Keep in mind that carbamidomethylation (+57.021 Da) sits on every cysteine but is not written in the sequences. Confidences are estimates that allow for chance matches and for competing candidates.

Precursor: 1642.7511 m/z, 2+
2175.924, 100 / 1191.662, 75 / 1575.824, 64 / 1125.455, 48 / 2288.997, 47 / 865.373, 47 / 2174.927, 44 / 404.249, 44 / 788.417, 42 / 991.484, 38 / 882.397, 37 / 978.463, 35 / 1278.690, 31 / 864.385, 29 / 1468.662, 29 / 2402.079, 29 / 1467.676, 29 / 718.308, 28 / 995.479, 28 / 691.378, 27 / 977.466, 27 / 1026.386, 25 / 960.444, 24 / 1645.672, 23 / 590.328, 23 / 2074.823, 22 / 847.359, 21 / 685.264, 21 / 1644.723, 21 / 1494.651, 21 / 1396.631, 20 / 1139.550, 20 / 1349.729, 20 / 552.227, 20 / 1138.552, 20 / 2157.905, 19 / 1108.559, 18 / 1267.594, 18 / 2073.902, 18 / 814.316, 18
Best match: no peptide assigned
Observed mass: 3283.488 Da

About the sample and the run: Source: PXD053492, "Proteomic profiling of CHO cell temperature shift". Material from Cricetulus griseus was analysed. Enzyme used for proteolysis: trypsin. The peptide ions were fragmented by HCD; the mass spectrometer was Orbitrap Eclipse.